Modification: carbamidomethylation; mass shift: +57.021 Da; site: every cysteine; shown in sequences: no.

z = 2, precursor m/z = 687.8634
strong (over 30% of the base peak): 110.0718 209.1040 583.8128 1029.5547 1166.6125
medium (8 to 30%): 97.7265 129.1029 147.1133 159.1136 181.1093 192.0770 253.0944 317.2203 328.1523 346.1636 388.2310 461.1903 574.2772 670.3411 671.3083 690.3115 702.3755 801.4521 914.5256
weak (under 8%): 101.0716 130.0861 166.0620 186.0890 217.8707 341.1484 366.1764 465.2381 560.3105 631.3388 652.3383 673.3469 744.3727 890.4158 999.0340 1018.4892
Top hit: AHHDLVAANEGIK (almost certain)
PTMs: none
Chemical formula: C59H95N19O19
Calculated mass: 1373.7052 Da
Precursor error: +5.2 ppm
Share of listed intensity explained: 79%
Precursor neutral mass: 1373.712 Da
Assigned peaks: [(147.11, "y1"), (317.22, "y3"), (560.31, "y5"), (631.34, "y6"), (702.38, "y7"), (801.45, "y8"), (914.53, "y9"), (1029.55, "y10"), (1166.61, "y11"), (583.81, "y11^2"), (652.34, "y12^2"), (209.10, "b2"), (346.16, "b3"), (461.19, "b4"), (574.28, "b5"), (673.35, "b6"), (744.37, "b7"), (465.24, "b9^2"), (129.10, "y1-H2O"), (130.09, "y1-NH3"), (328.15, "b3-H2O"), (181.11, "a2"), (186.09, "internal AN"), (253.09, "internal HD"), (366.18, "internal HDL"), (110.07, "imm. H")]

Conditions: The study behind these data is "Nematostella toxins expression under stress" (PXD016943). The sample was obtained from Nematostella vectensis. The sample: material: whole polyps (3 females pooled); strain: North Carolina population; treatment: control (20 °C, normal conditions). The digest was prepared with trypsin. Instrument = Q Exactive; fragmentation = HCD.